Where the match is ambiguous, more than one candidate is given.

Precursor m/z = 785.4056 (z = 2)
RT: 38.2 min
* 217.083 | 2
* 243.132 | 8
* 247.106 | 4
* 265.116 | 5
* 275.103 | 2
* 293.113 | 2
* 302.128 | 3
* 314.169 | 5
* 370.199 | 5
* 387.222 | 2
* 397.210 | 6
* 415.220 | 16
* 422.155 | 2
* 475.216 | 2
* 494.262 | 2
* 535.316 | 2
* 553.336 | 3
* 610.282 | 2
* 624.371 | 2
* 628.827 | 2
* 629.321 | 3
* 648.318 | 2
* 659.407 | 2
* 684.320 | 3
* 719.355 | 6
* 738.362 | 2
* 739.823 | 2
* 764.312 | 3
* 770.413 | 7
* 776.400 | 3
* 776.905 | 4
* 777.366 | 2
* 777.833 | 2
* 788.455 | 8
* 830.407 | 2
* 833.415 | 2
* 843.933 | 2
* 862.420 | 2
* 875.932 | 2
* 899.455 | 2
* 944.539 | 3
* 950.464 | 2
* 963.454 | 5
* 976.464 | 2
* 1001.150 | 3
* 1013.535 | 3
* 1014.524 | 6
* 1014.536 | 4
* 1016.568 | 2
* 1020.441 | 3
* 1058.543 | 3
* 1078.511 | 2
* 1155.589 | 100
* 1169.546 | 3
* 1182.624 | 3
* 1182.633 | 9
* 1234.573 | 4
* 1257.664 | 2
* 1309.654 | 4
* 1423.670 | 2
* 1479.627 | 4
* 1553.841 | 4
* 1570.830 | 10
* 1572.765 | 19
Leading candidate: LEATPPELASDIADK
Chance of being right: 0.99
Modified residues: none; Theoretical neutral mass: 1568.7934 Da; Mass error: +2.1 ppm; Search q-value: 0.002; Source protein: Cell shape-determining protein MreB (mreB, A0A0H3C7V4); Species: Caulobacter vibrioides; Termini: one end was not made by the enzyme; Order not shown by the fragments: L1-E2, P6-E7, S10-D14
Matched peaks: 648.318 -> y6, 719.355 -> y7 +A, 1058.543 -> y10 +PEL, 1155.589 -> y11 +P, 628.827 -> y12++ +T, 243.132 -> b2 +LE, 314.169 -> b3 +A, 415.220 -> b4 +T, 738.362 -> b7 +PPE, 1423.670 -> b14, 1309.654 -> y13-H2O, 397.210 -> b4-H2O, 494.262 -> b5-H2O, 387.222 -> a4, 776.400 -> precursor-H2O++, 776.905 -> precursor-NH3++

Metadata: The sample was obtained from Caulobacter vibrioides NA1000. Sample details: strain: NA1000; material: whole cells. Cleaved with trypsin. Recorded on timsTOF Pro.